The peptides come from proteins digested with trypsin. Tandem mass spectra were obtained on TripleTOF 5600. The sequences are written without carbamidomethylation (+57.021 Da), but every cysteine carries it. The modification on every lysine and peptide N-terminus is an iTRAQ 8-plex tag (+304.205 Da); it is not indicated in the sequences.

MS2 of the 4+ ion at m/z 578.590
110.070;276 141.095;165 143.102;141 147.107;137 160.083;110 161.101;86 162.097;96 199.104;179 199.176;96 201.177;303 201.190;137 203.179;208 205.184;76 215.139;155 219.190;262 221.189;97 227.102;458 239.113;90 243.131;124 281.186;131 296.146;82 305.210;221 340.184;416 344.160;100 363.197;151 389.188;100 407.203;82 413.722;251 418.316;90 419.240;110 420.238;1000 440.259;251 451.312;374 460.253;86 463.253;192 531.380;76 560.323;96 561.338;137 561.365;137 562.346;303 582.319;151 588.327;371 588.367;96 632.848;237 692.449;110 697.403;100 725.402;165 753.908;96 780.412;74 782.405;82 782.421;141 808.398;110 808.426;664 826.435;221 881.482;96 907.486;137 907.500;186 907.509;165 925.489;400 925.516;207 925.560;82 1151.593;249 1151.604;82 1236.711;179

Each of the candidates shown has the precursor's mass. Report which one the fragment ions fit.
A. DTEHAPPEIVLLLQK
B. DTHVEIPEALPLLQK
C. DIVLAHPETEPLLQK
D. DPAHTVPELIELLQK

Answer: D

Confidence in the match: 0.99
Fragment ions: b1 at 420.238, b5-H2O at 808.426, internal PE at 227.102, internal PEL at 340.184, y1 at 451.312, b3 at 588.327, y2-NH3 at 562.346, Imm-H at 110.070, b5++ at 413.722, b9++ at 632.848, b5 at 826.435, cleaved tag at 305.210, b6 at 925.516, b6++ at 463.253, b6-H2O at 907.500, b4 at 725.402, b4++ at 363.197, y2-H2O at 561.365, y3 at 692.449, b11++ at 753.908, internal HT at 239.113, internal PAHT at 407.203, b8 at 1151.604